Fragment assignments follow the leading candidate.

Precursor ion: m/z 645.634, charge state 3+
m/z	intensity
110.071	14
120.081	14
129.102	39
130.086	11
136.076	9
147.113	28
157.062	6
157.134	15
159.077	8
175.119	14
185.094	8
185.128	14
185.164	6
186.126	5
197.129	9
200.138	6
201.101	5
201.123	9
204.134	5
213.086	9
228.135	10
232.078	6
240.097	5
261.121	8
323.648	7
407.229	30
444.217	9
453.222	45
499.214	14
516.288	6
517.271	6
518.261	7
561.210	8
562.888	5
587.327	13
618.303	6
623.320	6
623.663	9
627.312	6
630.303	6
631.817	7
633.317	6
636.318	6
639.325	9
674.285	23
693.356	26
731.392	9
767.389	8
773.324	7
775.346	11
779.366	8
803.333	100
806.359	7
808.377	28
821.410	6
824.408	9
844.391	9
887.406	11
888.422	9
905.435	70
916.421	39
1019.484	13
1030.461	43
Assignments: 129.102 is y1-H2O | 130.086 is y1-NH3 | 136.076 is immonium Y | 147.113 is y1 | 157.134 is internal AI-CO | 159.077 is internal SA | 185.094 is internal PD-CO | 185.128 is internal AI | 200.138 is internal IN-CO | 213.086 is internal PD | 228.135 is internal IN | 261.121 is internal PY | 407.229 is y3 | 444.217 is y8-H2O++ | 453.222 is y8++ | 499.214 is internal PDSAQ | 518.261 is y4-NH3 | 561.210 is b5 | 674.285 is b6 | 693.356 is y6 | 803.333 is b7 | 808.377 is y7 | 888.422 is a8 | 905.435 is y8 | 916.421 is b8 | 1019.484 is y9 | 1030.461 is b9
First choice: DCDRAIEINPDSAQPYK, 99%
PTMs: none; Elemental formula: C81H127N23O30S; Monoisotopic mass: 1933.8840 Da; Explained intensity: 69%; Bonds covered: 9 of 16; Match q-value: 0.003; Neutral mass: 1933.880 Da; Order not shown by the fragments: D1-A5, S12-Q14, P15-Y16

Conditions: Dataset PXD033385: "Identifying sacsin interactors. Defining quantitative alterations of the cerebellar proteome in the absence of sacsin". Species listed for the study: Homo sapiens and Mus musculus. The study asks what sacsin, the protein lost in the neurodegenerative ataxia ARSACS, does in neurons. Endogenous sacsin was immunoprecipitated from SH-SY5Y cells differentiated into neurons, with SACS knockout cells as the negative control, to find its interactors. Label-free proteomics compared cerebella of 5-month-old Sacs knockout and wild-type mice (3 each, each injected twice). Recorded for this sample: strain: C57BL/6; material: cerebellum; genotype: wild type; extract: whole tissue lysate (8 M urea); method: Orbitrap Exploris 480. The digestion used trypsin. Note that fragmentation was by HCD.